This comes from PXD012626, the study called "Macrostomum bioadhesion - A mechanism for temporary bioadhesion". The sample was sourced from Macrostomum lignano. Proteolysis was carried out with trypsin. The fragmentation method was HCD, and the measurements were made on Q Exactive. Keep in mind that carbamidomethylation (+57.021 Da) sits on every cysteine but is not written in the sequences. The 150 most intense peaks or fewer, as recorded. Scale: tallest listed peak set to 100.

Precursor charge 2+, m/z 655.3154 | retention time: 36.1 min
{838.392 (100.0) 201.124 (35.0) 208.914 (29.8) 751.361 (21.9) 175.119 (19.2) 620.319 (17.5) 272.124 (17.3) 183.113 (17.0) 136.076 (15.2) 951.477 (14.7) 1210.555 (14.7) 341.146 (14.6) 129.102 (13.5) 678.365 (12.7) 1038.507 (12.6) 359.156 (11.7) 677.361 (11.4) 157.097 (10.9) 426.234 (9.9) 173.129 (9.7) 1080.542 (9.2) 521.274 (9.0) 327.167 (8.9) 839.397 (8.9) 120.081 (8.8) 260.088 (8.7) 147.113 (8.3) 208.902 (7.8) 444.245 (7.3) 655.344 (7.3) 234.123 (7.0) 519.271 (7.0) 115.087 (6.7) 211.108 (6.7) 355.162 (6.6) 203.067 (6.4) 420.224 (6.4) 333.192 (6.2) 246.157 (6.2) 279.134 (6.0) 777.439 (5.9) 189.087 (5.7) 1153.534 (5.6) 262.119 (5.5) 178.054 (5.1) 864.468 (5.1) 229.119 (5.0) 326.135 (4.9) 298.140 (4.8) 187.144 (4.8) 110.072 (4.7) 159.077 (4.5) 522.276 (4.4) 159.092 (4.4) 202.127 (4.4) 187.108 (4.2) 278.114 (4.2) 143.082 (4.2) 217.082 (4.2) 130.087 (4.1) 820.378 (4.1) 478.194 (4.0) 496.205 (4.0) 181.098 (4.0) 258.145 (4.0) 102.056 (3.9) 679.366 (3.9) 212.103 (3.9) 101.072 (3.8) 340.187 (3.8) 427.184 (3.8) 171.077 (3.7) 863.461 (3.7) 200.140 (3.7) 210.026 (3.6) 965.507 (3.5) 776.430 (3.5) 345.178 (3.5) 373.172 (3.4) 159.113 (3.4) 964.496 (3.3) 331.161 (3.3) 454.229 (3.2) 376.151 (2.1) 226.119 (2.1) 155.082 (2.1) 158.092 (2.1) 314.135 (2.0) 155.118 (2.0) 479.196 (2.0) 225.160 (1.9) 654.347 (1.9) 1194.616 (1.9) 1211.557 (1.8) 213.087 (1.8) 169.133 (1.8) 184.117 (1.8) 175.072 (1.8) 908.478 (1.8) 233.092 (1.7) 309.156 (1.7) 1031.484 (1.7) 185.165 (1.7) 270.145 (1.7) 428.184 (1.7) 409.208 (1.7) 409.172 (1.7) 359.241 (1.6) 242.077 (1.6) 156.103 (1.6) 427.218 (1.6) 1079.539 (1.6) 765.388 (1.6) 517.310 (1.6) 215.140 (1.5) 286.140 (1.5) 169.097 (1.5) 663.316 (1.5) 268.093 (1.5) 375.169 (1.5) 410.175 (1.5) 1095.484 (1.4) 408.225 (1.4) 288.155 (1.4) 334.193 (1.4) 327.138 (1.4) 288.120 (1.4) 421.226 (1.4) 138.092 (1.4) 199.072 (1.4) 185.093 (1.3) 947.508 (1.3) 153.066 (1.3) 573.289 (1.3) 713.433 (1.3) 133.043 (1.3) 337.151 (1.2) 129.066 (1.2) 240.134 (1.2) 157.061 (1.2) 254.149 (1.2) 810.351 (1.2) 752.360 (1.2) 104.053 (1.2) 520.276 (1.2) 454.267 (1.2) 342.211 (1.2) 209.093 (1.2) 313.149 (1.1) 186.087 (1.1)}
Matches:
1. VGDSISMTCIAR 0.99
Elemental formula: C52H92N16O19S2 | Calculated mass: 1308.6166 Da | Mass error: -0.3 ppm | Intensity explained: 40% | Cleavages seen: 11 of 11 | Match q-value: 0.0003
Matched peaks:
175.119	y1
246.157	y2
359.241	y3
519.271	y4
620.319	y5
751.361	y6
838.392	y7
951.477	y8
1038.507	y9
1153.534	y10
1210.555	y11
157.097	b2
272.124	b3
359.156	b4
158.092	y1-NH3
342.211	y3-NH3
820.378	y7-H2O
341.146	b4-H2O
454.229	b5-H2O
129.102	a2
331.161	a4
242.077	internal-GDS-H2O
260.088	internal-GDS
270.145	internal-SIS-H2O
288.155	internal-SIS
373.172	internal-GDSI
375.169	internal-TCI
104.053	imm M
133.043	imm C(cam)
520.276	y4 13C
752.360	y6 13C
839.397	y7 13C
1211.557	y11 13C
Probably co-isolated: EVDTSVGVTSWK, 2+, precursor 654.33. Ions: y1 147.113, b2 229.119, y2 333.192, y3 420.224, y4 521.274, y6 677.361, y7 776.430, y8 863.461, y10 1079.539